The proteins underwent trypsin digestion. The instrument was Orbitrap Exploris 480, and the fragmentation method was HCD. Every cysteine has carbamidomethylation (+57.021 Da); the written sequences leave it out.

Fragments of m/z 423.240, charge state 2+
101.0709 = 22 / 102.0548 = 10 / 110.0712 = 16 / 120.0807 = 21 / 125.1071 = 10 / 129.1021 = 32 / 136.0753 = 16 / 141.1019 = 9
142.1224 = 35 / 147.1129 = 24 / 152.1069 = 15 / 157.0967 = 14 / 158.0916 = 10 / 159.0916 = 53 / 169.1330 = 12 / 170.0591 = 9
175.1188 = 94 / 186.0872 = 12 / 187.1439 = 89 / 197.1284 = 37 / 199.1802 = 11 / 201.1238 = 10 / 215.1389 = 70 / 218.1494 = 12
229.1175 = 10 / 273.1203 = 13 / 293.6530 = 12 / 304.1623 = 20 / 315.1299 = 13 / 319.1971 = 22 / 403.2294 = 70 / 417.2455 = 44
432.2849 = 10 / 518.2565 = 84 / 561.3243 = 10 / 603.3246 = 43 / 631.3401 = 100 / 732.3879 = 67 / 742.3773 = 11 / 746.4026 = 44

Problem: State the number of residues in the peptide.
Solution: 7 residues.

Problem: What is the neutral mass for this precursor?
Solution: A neutral mass of 844.465 Da follows from (m/z − 1.00728) × 2.

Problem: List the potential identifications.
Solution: LTIDLDR
How sure: 98%

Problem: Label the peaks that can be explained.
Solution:
- y5, 631.3401
- y1, 175.1188
- a2, 187.1439
- y4, 518.2565
- y3, 403.2294
- b2, 215.1389
- y6, 732.3879
- b2-H2O, 197.1284
- y2-NH3, 273.1203
- int ID, 229.1175
- int ID-CO, 201.1238
- y1-NH3, 158.0916